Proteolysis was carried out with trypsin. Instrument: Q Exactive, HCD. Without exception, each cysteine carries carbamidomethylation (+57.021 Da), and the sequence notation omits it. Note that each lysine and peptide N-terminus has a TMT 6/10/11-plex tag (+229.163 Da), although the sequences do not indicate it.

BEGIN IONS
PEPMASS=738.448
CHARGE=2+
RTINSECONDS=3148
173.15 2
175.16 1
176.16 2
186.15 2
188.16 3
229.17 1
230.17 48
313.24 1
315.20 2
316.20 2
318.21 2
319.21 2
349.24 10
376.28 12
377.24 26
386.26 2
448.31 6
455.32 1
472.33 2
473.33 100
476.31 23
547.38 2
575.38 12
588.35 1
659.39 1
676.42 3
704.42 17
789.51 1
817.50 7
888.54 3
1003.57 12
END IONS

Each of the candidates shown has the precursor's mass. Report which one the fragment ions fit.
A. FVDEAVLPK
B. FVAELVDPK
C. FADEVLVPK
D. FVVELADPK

Option D, FVVELADPK. Count the b and y ions that match: 5 for A, 7 for B, 4 for C and 11 for D.

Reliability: confident
Identified fragments: 230.17 = whole tag; 349.24 = a1; 376.28 = y1; 377.24 = b1; 448.31 = a2; 455.32 = y2-H2O; 473.33 = y2; 476.31 = b2; 547.38 = a3; 575.38 = b3; 588.35 = y3; 659.39 = y4; 676.42 = a4; 704.42 = b4; 789.51 = a5; 817.50 = b5; 888.54 = b6; 1003.57 = b7